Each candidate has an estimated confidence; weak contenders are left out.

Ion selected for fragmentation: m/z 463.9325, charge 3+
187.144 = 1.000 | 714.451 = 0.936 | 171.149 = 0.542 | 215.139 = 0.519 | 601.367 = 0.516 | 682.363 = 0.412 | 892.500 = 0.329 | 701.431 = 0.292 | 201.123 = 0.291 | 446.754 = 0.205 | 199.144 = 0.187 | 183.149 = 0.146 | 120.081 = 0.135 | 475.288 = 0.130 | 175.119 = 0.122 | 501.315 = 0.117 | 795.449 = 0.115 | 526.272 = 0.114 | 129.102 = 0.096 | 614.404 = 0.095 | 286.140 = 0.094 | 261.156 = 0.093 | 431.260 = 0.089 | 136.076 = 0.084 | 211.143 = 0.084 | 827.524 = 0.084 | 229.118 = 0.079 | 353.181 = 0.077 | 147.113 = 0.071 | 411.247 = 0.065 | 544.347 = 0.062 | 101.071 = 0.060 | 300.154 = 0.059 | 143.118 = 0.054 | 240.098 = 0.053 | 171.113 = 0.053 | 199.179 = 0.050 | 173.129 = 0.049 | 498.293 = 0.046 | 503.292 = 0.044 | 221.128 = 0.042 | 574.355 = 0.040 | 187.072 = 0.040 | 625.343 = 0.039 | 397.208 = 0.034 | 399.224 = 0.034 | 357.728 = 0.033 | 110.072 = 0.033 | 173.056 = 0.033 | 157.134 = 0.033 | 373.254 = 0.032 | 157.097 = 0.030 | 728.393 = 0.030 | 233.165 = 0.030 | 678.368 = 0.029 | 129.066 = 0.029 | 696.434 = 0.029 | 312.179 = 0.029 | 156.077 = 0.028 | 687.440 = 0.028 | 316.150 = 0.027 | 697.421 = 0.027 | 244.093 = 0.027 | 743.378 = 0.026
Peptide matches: {"VVADLPIGVDVHR": 0.99}
Modified residues: none
Order not shown by the fragments: A3-D4
Matched peaks: immonium H (110.072) | a2+ (171.149) | y1+ (175.119) | b2+ (199.144) | int VAD (286.140) | int ADL (300.154) | y2+ (312.179) | int ADLP (397.208) | int VADL (399.224) | y3+ (411.247) | y8++ (446.754) | b5+ (498.293) | y9++ (503.292) | y4+ (526.272) | y5+ (625.343) | y6+ (682.363) | y7+ (795.449) | y8+ (892.500)
Likely co-fragmented peptide: TLIGLGLNK (2+), giving y1+ (147.113) | b2+ (215.139) | y2+ (261.156) | y4+ (431.260) | y5+ (544.347) | y6+ (601.367) | y7+ (714.451)

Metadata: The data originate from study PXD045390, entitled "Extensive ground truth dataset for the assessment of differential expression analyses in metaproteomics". A ground-truth metaproteomics dataset built to benchmark statistical methods for differential protein abundance. Six microbes were grown in biological quadruplicate under one or two conditions (temperature, light, medium, or closely related strains) and their peptides were mixed at defined ratios into three background matrices (mouse feces, sterile corn root, gnotobiotic mouse feces), giving 13 mixes of different complexity in quadruplicate; pure cultures were also measured. Protease used: trypsin. Mass spectrometer Orbitrap Exploris 480, fragmentation HCD.